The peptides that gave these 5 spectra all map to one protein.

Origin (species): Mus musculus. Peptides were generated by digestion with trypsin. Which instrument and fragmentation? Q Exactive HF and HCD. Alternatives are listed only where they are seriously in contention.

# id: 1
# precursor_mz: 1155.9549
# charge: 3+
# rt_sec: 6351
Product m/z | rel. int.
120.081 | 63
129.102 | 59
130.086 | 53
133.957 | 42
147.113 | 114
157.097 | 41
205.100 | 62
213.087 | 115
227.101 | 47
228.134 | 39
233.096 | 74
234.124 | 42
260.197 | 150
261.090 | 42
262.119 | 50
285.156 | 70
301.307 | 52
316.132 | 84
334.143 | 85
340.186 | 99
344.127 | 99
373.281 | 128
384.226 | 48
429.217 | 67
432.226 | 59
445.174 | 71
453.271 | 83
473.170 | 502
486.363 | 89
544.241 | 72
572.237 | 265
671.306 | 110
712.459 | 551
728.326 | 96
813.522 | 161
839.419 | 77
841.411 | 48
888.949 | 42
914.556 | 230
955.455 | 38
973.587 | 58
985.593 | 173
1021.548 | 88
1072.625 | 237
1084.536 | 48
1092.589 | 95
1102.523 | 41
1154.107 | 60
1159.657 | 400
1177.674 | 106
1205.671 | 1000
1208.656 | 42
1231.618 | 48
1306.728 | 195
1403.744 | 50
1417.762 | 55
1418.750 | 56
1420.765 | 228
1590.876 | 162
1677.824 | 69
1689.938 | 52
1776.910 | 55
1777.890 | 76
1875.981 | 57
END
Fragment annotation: 147.11 = y1, 260.20 = y2, 373.28 = y3, 486.36 = y4, 712.46 = y6, 914.56 = y8, 985.59 = y9, 1072.63 = y10, 1159.66 = y11, 1306.73 = y12, 1420.77 = y13, 1590.88 = y15, 1689.94 = y16, 233.10 = b2, 334.14 = b3, 1021.55 = b9, 1092.59 = b10, 1205.67 = b11, 1417.76 = b13, 1677.82 = b15, 839.42 = b15²⁺, 1776.91 = b16, 888.95 = b16²⁺, 1875.98 = b17, 1154.11 = b21²⁺, 129.10 = y1-H2O, 130.09 = y1-NH3, 1403.74 = y13-NH3, 316.13 = b3-H2O, 429.22 = b4-H2O, 205.10 = a2, 1177.67 = a11, 157.10 = int. VG, 213.09 = int. PD, 227.10 = int. PE, 228.13 = int. LN, 234.12 = int. NF-CO, 261.09 = int. ME, 262.12 = int. NF, 285.16 = int. GLN, 340.19 = int. PEL, 344.13 = int. PDM, 384.23 = int. VGLN, 432.23 = int. GLNF, 453.27 = int. PELL, 473.17 = int. PDME, 572.24 = int. PDMEV, 671.31 = int. PDMEVV, 120.08 = imm(F)
Peptide call: TMTLFSALRALPDMEVVGLNFSSATTPELLLK [0.99]

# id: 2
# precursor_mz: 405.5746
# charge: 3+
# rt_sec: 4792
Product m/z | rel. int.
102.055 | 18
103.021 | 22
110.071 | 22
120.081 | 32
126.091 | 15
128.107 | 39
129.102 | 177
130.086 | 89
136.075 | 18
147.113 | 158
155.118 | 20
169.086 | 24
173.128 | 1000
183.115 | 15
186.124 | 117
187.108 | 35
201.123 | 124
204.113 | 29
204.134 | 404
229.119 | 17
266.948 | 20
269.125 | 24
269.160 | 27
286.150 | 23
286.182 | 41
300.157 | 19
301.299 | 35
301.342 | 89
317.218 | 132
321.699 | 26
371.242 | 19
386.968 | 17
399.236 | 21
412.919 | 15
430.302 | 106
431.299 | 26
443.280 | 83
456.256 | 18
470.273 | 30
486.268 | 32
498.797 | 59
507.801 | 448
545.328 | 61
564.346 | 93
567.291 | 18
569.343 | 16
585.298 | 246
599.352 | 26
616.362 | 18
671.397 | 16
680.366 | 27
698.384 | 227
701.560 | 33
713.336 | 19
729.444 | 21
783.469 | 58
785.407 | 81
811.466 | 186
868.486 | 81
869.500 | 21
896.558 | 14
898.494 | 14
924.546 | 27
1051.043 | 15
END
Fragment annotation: 147.11 = y1, 204.13 = y2, 317.22 = y3, 430.30 = y4, 545.33 = y5, 616.36 = y6, 729.44 = y7, 443.28 = y8²⁺, 507.80 = y9²⁺, 564.35 = y10²⁺, 201.12 = b2, 486.27 = b4, 599.35 = b5, 785.41 = b7, 898.49 = b8, 129.10 = y1-H2O, 130.09 = y1-NH3, 186.12 = y2-H2O, 187.11 = y2-NH3, 498.80 = y9-H2O²⁺, 183.12 = b2-H2O, 173.13 = a2, 229.12 = int. DL, 286.15 = int. ER, 300.16 = int. LAD, 399.24 = int. LER, 456.26 = int. RLAD, 470.27 = int. ERLA, 102.06 = imm(E)
Peptide call: SLERLADLLGK [0.99]

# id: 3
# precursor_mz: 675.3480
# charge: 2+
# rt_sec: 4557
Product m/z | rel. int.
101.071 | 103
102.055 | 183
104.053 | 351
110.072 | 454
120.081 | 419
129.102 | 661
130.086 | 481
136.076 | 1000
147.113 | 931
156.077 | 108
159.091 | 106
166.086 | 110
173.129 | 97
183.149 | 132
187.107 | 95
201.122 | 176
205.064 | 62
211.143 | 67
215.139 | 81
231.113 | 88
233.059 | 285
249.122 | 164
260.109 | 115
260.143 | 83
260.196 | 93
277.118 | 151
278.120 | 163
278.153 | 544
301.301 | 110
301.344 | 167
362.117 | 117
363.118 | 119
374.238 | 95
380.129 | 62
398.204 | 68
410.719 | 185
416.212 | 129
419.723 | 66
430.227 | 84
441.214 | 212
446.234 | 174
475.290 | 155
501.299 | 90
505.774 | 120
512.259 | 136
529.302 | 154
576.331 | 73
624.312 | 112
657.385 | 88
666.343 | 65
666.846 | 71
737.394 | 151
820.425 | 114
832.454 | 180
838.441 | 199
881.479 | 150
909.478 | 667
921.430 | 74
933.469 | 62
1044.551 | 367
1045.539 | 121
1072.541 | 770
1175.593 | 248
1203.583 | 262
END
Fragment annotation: 147.11 = y1, 278.15 = y2, 441.21 = y3, 512.26 = y4, 505.77 = y8²⁺, 624.31 = b5, 737.39 = b6, 838.44 = b7, 419.72 = b7²⁺, 909.48 = b8, 1072.54 = b9, 1203.58 = b10, 129.10 = y1-H2O, 130.09 = y1-NH3, 260.14 = y2-H2O, 820.43 = b7-H2O, 410.72 = b7-H2O²⁺, 446.23 = b8-H2O²⁺, 881.48 = a8, 1044.55 = a9, 1175.59 = a10, 666.34 = prec-H2O²⁺, 215.14 = int. LT, 101.07 = imm(Q), 104.05 = imm(M), 136.08 = imm(Y), 666.85 = prec-H2O²⁺ 13C
Peptide call: [Gln->pyro-Glu]-QIDRQLTAYMK [0.99]

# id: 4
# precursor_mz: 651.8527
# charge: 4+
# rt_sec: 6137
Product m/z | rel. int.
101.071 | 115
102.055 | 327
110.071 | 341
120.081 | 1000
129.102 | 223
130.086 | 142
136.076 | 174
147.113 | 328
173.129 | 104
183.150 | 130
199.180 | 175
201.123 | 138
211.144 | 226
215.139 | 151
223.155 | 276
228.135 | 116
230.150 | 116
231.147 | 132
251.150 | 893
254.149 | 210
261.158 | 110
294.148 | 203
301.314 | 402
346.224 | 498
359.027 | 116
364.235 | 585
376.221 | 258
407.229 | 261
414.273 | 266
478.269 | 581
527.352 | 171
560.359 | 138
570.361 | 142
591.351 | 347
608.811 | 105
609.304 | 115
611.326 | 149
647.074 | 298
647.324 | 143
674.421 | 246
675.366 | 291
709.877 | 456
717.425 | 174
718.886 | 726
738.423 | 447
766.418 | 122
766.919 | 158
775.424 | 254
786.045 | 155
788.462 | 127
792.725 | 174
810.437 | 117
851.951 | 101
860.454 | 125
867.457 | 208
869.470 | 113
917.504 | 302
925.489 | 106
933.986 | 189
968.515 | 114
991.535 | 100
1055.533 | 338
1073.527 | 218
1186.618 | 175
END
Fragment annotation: 147.11 = y1, 294.15 = y2, 407.23 = y3, 478.27 = y4, 591.35 = y5, 738.42 = y6, 867.46 = y7, 968.52 = y8, 1055.53 = y9, 251.15 = b2, 364.24 = b3, 231.15 = b4²⁺, 560.36 = b5, 675.37 = b11²⁺, 718.89 = b12²⁺, 775.42 = b13²⁺, 869.47 = b15²⁺, 933.99 = b16²⁺, 129.10 = y1-H2O, 130.09 = y1-NH3, 230.15 = y2-CH4SO, 414.27 = y4-CH4SO, 527.35 = y5-CH4SO, 674.42 = y6-CH4SO, 346.22 = b3-H2O, 709.88 = b12-H2O²⁺, 766.42 = b13-H2O²⁺, 766.92 = b13-NH3²⁺, 810.44 = b14-NH3²⁺, 860.45 = b15-H2O²⁺, 925.49 = b16-NH3²⁺, 223.16 = a2, 173.13 = int. SI-CO, 183.15 = int. LP-CO, 201.12 = int. SI, 211.14 = int. LP, 101.07 = imm(Q), 102.06 = imm(E), 110.07 = imm(H), 120.08 = imm(F)
Peptide call: HLLPVETQRFQSISTEFLALM[Oxidation]K [0.99]
Probably co-isolated: GTLIEAFPVLGGK (2+), giving 261.16 = y3, 570.36 = y6, 717.43 = y7, 788.46 = y8, 917.50 = y9

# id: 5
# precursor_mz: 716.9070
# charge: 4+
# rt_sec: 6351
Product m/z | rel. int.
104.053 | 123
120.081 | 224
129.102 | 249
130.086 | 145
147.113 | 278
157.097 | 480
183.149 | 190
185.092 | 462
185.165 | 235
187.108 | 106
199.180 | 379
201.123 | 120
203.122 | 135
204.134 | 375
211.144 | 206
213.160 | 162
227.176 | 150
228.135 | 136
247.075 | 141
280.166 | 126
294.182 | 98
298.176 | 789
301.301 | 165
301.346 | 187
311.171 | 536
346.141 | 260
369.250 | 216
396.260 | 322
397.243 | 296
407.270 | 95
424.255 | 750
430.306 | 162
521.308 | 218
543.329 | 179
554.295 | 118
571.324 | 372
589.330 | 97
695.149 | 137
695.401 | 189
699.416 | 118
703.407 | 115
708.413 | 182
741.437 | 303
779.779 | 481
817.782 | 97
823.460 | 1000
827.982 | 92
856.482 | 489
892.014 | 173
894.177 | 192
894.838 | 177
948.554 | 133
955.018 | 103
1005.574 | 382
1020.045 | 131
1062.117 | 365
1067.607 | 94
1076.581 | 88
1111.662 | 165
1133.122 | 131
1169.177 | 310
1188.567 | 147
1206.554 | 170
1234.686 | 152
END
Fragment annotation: 147.11 = y1, 204.13 = y2, 430.31 = y4, 827.98 = y15²⁺, 892.01 = y16²⁺, 948.55 = y17²⁺, 1005.57 = y18²⁺, 1062.12 = y19²⁺, 708.41 = y19³⁺, 741.44 = y20³⁺, 779.78 = y21³⁺, 1234.69 = y22²⁺, 823.46 = y22³⁺, 856.48 = y23³⁺, 894.18 = y24³⁺, 695.15 = y25⁴⁺, 185.09 = b2, 298.18 = b3, 397.24 = b4, 129.10 = y1-H2O, 130.09 = y1-NH3, 187.11 = y2-NH3, 280.17 = b3-H2O, 157.10 = a2, 369.25 = a4, 183.15 = int. PL-CO, 185.17 = int. LV-CO, 199.18 = int. LL-CO, 201.12 = int. SL, 211.14 = int. PL, 213.16 = int. LV, 227.18 = int. LL, 228.14 = int. LN, 247.08 = int. MD, 346.14 = int. VMD, 104.05 = imm(M), 695.40 = y25⁴⁺ 13C
Peptide call: SPLVMDVLNIQGVQRSLERLADLLGK [0.99]

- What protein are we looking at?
  Cytoplasmic dynein 1 heavy chain 1 (Dync1h1, Q9JHU4).